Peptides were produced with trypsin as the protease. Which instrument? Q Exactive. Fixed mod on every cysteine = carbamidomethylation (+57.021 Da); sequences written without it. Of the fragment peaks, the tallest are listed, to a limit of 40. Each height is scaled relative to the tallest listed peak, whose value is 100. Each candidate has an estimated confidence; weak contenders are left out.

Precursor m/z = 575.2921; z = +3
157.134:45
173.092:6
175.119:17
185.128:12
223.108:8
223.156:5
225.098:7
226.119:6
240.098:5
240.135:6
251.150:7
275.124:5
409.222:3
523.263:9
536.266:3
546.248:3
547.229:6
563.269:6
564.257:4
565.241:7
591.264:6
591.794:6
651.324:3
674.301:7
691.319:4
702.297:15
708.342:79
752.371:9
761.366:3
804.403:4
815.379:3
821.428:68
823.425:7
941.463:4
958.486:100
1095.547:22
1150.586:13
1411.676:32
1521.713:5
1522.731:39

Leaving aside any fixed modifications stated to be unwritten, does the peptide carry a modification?
No, none to report.

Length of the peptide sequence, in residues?
The peptide is 16 residues long.

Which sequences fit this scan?
AIQGATSHHLGQNFSR (firm)

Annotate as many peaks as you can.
{"y1": 175.119, "y3": 409.222, "y4": 523.263, "y5": 651.324, "y6": 708.342, "y7": 821.428, "y8": 958.486, "y9": 1095.547, "y10^2": 591.794, "y13": 1411.676, "b2": 185.128, "y6-17": 691.319, "y7-17": 804.403, "y8-17": 941.463, "y14-17": 1522.731, "y14-18^2": 761.366, "a2": 157.134, "internal-AT": 173.092, "internal-HL-28": 223.156, "internal-SH": 225.098, "internal-HL": 251.150, "internal-HH": 275.124}

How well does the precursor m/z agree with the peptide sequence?
The expected m/z is 575.2923, making the error -0.3 ppm.